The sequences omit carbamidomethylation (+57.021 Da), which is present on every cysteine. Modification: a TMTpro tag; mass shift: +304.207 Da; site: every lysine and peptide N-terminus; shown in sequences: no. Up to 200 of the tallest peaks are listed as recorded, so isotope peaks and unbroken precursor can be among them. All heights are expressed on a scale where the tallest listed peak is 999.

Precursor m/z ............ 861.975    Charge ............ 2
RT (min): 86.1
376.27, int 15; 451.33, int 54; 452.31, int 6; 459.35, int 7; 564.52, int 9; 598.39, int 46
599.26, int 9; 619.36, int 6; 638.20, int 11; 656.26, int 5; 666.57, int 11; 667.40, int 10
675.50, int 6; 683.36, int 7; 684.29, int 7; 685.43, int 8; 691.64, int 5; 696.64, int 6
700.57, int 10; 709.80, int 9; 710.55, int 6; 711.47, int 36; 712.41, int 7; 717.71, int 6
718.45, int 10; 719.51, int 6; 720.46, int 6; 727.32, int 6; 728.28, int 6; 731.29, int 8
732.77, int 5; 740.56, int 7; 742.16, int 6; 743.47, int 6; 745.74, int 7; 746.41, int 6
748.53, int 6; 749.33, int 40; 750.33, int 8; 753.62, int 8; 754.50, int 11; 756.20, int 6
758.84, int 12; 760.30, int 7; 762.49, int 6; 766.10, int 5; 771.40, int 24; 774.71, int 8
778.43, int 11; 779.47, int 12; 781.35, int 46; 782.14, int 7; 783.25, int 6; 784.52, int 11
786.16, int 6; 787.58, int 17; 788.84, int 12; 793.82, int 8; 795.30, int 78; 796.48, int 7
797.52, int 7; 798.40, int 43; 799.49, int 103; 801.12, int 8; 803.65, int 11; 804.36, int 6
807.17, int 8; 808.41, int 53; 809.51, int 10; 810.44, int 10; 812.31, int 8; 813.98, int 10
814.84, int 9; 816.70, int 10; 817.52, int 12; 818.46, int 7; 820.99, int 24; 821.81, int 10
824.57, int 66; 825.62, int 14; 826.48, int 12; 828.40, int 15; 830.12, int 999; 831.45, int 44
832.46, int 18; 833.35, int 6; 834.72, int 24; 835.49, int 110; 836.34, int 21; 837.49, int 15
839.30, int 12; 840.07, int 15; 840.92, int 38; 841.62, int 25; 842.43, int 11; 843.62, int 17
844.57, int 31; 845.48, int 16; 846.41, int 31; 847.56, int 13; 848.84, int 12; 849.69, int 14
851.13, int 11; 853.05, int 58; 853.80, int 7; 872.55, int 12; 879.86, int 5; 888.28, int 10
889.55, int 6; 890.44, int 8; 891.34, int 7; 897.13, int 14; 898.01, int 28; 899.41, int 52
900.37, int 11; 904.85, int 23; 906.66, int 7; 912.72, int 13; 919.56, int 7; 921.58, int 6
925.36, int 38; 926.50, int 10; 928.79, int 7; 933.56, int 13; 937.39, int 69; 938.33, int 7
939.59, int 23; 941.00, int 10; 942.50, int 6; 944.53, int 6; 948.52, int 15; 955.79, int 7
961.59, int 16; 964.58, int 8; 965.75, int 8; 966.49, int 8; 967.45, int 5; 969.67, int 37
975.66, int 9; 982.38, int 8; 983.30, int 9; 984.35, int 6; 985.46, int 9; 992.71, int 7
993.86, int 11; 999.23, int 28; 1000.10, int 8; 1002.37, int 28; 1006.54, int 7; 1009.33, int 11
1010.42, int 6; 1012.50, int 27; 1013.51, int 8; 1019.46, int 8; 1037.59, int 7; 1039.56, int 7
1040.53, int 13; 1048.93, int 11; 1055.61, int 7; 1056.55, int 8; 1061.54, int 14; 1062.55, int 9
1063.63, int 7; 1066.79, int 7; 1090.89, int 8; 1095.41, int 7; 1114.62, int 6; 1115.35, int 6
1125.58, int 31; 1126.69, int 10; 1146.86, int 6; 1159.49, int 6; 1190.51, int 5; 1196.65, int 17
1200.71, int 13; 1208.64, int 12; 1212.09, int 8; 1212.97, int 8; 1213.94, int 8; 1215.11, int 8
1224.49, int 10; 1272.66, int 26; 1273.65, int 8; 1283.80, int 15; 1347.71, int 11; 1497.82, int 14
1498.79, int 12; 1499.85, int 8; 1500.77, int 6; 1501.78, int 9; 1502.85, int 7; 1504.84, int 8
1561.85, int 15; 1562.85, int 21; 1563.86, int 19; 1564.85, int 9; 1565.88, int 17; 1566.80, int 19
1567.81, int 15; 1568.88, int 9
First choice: AM(+15.99)CTDILFK (0.90)
Modifications: oxidation on M2; Elemental formula: C64[13C]14H129N13[15N]4O21S2; Calculated monoisotopic mass: 1721.9341 Da; Explained intensity: 11%; Bond coverage: 7 of 8; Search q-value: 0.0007; Order taken from the database: C3-T4
Matched peaks:
mz,ion
451.33,y1+
598.39,y2+
711.47,y3+
824.57,y4+
939.59,y5+
1200.71,y7+
1347.71,y8+
899.41,b5+
1012.50,b6+
1125.58,b7+
1272.66,b8+
921.58,y5-H2O+
1208.64,b8-CH4SO+
1013.51,b6+ iso1
1273.65,b8+ iso1

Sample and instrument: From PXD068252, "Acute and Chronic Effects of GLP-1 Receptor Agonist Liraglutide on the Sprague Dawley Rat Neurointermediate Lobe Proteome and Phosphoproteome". Sample species: Rattus norvegicus. The sample: material: neurointermediate lobe of pituitary; strain: Sprague Dawley; fraction: 12. enzyme=trypsin. Precursors were fragmented using CID; instrument: Orbitrap Fusion Lumos.